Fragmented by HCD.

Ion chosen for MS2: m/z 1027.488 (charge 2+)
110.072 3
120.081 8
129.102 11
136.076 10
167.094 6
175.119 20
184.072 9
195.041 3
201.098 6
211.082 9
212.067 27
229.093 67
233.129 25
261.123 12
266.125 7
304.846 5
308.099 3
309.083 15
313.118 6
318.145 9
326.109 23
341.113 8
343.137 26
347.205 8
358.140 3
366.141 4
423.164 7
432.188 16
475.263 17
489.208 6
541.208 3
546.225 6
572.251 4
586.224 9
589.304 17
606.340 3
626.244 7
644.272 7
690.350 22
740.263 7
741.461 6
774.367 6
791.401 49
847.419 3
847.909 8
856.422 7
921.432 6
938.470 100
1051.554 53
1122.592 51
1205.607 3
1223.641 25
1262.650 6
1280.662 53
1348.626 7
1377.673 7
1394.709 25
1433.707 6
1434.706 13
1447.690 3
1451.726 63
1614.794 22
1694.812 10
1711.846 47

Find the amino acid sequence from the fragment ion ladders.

The precursor ion (m/z 1027.488, charge 2+) has a neutral mass of 2052.961 Da.

y series, read from the C-terminus, beginning at water plus a proton (19.018):
y1 175.119: +156.101 = R
y3 347.205: +172.086 = possibly A + T (order not shown)
y 475.263: +128.058 = possibly Q, or A + G (order not shown)
y 589.304: +114.041 = N
y 690.350: +101.046 = T
y 791.401: +101.051 = T
y 938.470: +147.069 = F
y 1051.554: +113.084 = L/I
y 1122.592: +71.038 = A
y 1223.641: +101.049 = T
y 1280.662: +57.021 = G
y 1394.709: +114.047 = N
y 1451.726: +57.017 = G
y 1614.794: +163.068 = Y
y 1711.846: +97.052 = P
Last y ion to whole peptide (MH+): 342.12 = an unread stretch

The b series is read from the N-terminus and starts from a proton (1.007):
b2 229.093: +228.086 = possibly M + P, or N + N (order not shown)
b3 343.137: +114.044 = N

Reading, N- to C-terminus: (228.086 Da)NPYGNGTALFTTN(128.058 Da)(172.086 Da)R (unresolved stretches are given as masses). Read L as L or I.

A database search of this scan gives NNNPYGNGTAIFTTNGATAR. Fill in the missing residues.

228.086 = NN (calculated 228.086)
128.058 = GA (calculated 128.059)
172.086 = TA (calculated 172.085)
Calculated mass 2052.961 Da; observed 2052.961 Da.

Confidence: 99%
Ion assignments:
120.08 immonium F
136.08 immonium Y
175.12 y1
201.10 a2
211.08 b2-H2O
212.07 b2-NH3
229.09 b2
233.13 internal PY-CO
261.12 internal PY
318.15 internal PYG
326.11 b3-NH3
343.14 b3
347.21 y3
423.16 b4-NH3
432.19 internal NPYG
475.26 y5
489.21 internal NNPY
586.22 b5-NH3
589.30 y6
690.35 y7
791.40 y8
847.42 y17-H2O 2+
847.91 y17-NH3 2+
856.42 y17 2+
938.47 y9
1051.55 y10
1122.59 y11
1223.64 y12
1262.65 y13-H2O
1280.66 y13
1377.67 y14-NH3
1394.71 y14
1433.71 y15-H2O
1434.71 y15-NH3
1451.73 y15
1614.79 y16
1694.81 y17-NH3
1711.85 y17